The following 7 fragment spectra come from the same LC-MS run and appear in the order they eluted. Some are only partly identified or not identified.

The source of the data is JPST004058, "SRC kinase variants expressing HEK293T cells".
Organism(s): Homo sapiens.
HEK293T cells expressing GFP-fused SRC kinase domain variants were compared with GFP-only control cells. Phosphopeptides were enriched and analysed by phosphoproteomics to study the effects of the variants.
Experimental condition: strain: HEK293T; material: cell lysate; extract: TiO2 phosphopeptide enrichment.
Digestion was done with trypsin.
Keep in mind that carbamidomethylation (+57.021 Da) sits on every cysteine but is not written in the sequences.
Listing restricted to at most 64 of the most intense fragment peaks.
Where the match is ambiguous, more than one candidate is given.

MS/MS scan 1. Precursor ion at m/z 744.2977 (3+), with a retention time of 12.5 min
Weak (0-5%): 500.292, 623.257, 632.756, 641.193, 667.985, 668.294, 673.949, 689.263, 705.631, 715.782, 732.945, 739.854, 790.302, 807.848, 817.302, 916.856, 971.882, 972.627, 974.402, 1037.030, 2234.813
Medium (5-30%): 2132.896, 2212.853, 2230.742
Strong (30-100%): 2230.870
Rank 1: GQSQTSPDHRS(ph)DTSS(ph)PEVR
Match confidence: 10%
Could also be: GQSQTSPDHRSDTS(ph)S(ph)PEVR (10%); GQSQTS(ph)PDHRSDTSS(ph)PEVR (10%); GQSQTSPDHRSDT(ph)SS(ph)PEVR (5%)
The peaks do not settle the modification site.
Interpreted peaks (top candidate): 500.292: y4, 715.782: y11²⁺, 974.402: y17-H3PO4²⁺, 668.294: b7-H2O, 817.302: b15-H3PO4²⁺, 2230.870: parent

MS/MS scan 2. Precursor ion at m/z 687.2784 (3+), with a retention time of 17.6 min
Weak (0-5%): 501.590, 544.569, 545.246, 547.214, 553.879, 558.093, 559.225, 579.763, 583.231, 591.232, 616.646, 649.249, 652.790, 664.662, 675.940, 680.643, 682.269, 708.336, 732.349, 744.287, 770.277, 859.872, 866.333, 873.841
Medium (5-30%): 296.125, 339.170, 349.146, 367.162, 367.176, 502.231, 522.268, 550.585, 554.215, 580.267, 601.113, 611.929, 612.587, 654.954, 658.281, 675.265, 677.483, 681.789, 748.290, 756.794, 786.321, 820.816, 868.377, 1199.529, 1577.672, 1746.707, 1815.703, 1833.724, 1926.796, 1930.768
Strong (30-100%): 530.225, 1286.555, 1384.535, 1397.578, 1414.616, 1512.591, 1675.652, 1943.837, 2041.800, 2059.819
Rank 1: EPSAYQSSTRS(ph)PS(ph)PYSR
Match confidence: 75%
Could also be: EPSAYQSST(ph)RSPS(ph)PYSR (15%); EPSAYQSS(ph)TRSPS(ph)PYSR (5%)
The peaks do not settle the modification site.
From protein: Cyclin-dependent kinase 12 (CDK12, Q9NYV4)
Interpreted peaks (top candidate): 522.268: y4, 786.321: y6, 649.249: y10²⁺, 1384.535: y11, 1512.591: y12, 756.794: y12²⁺, 1675.652: y13, 1746.707: y14, 873.841: y14²⁺, 1833.724: y15, 1930.768: y16, 1199.529: y10-H3PO4, 1286.555: y11-H3PO4, 1414.616: y12-H3PO4, 748.290: y12-NH3²⁺, 1577.672: y13-H3PO4, 1815.703: y15-H2O, 868.377: y15-H3PO4²⁺, 296.125: b3-H2O, 367.162: b4-H2O, 530.225: b5-H2O, 658.281: b6-H2O, 545.246: b10-H2O²⁺, 2059.819: parent

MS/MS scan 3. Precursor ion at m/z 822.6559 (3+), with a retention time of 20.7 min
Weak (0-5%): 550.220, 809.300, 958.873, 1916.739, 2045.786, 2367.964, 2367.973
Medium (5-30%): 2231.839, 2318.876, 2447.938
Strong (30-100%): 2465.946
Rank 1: FSGEEGEIEDDES(ph)GTENREEK
Match confidence: 55%
Could also be: FSGEEGEIEDDESGT(ph)ENREEK (35%)
The peaks do not settle the modification site.
From protein: Thyroid hormone receptor-associated protein 3 (THRAP3, Q9Y2W1)
Interpreted peaks (top candidate): 809.300: y13²⁺, 1916.739: y16, 958.873: y16²⁺, 2045.786: y17, 2231.839: y19, 2318.876: y20, 550.220: b5, 2465.946: parent

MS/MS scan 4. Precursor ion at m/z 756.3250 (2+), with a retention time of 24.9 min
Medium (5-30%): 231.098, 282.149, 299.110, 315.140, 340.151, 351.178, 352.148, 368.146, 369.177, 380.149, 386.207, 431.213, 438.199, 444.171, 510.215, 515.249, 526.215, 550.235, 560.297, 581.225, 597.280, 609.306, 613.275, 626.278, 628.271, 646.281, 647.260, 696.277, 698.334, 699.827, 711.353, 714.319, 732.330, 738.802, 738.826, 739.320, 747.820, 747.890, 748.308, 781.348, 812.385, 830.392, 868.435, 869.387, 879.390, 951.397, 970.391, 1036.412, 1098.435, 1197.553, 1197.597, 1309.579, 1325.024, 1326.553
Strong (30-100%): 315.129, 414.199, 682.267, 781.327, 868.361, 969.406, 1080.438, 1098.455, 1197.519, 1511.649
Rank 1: GQEVETSVTY(ph)YR
Match confidence: 85%
Could also be: GQEVETSVTYY(ph)R (10%)
The peaks do not settle the modification site.
Molecular formula: C62H95N16O26P
Cleavages seen: 7 of 11
From protein: Cytochrome b5 type B (CYB5B, O43169)
Interpreted peaks (top candidate): 682.267: y4, 781.327: y5, 868.361: y6, 969.406: y7, 1098.455: y8, 1197.519: y9, 1326.553: y10, 315.129: b3, 414.199: b4, 830.392: b8, 951.397: y7-H2O, 1080.438: y8-H2O, 526.215: b5-NH3, 626.278: b6-H2O, 812.385: b8-H2O, 386.207: a4, 747.820: parent-NH3²⁺, 1511.649: parent, 231.098: ET internal

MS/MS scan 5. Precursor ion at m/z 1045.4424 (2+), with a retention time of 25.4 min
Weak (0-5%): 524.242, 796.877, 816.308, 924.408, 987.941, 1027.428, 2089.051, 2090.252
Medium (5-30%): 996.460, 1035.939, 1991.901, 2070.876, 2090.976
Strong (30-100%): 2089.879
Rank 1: none found

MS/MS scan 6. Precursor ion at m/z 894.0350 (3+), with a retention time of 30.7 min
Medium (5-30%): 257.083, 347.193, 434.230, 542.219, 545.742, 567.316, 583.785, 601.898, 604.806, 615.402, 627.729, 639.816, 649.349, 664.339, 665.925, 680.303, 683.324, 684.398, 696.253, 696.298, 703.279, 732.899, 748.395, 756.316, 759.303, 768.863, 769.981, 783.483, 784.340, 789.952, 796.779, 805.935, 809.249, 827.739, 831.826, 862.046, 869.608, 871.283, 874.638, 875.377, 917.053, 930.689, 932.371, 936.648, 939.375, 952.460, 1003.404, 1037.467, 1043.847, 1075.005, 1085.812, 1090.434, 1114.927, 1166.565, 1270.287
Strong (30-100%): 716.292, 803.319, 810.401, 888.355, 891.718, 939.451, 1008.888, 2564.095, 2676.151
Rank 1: NQSEEQSEASS(ph)EQLDQFTQSAEK
Match confidence: 80%
Could also be: NQSEEQSEAS(ph)SEQLDQFTQSAEK (10%)
The peaks do not settle the modification site.
From protein: Soluble lamin-associated protein of 75 kDa (FAM169A, Q9Y6X4)
Interpreted peaks (top candidate): 347.193: y3, 434.230: y4, 810.401: y7, 1166.565: y10, 583.785: y10²⁺, 939.375: y16²⁺, 716.292: b6, 803.319: b7, 932.371: b8, 1003.404: b9, 1090.434: b10, 888.355: parent-NH3³⁺

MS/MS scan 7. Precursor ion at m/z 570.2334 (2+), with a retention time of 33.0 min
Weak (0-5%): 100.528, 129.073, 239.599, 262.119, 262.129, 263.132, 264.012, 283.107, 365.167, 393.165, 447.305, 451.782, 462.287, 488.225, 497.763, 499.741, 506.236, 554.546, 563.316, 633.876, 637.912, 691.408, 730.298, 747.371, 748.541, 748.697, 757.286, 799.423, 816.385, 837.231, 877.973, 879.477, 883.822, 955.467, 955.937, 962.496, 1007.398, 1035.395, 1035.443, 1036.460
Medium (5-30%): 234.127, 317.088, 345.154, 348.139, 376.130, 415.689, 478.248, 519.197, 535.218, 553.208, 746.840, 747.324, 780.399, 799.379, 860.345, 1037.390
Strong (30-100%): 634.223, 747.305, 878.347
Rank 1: NFMIDTY(ph)R
Match confidence: 95%
Molecular formula: C47H71N12O17PS
Cleavages seen: 4 of 7
Interpreted peaks: 519.197: y3, 634.223: y4, 747.305: y5, 878.347: y6, 262.119: b2, 393.165: b3, 506.236: b4, 860.345: y6-H2O, 1007.398: y7-H2O, 376.130: b3-NH3, 488.225: b4-H2O, 234.127: a2, 365.167: a3, 478.248: a4